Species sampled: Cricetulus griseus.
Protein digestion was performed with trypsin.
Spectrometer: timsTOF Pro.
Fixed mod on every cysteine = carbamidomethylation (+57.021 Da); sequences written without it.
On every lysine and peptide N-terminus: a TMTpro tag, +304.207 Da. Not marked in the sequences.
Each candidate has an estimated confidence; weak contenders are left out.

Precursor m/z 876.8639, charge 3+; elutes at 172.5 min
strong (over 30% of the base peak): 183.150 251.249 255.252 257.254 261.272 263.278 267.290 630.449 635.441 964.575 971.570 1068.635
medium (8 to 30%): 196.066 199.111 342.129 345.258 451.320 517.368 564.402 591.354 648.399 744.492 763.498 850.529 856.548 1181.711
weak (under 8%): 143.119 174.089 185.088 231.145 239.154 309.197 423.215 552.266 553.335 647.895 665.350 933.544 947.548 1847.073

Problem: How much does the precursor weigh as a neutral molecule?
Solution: 2627.570 Da. Working: subtract the proton mass 1.00728 from the m/z, then multiply by 3.

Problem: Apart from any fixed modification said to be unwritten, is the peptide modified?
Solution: No modifications to list.

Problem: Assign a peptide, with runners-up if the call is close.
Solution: VLLPEDPLISGLLNSQALK [very strong, 99%]

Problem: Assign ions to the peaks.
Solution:
int. PED 342.129
y1 451.320
b2 517.368
int. PEDPL 552.266
y2 564.402
b3 630.449
y3 635.441
int. PEDPLI 665.350
y4 763.498
y5 850.529
b5 856.548
y6-NH3 947.548
y6 964.575
b6 971.570
b7 1068.635
b8 1181.711

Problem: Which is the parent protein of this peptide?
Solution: Fatty acid synthase (Fasn, G3GXD7), residues 1202 to 1220; it is shared, with other genes numbering 1.

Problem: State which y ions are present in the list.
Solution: y1, y2, y3, y4, y5 and y6.

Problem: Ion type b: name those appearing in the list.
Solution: b2, b3, b5, b6, b7 and b8.

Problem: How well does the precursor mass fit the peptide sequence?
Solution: m/z calculated: 876.8659. Resulting error: -2.3 ppm.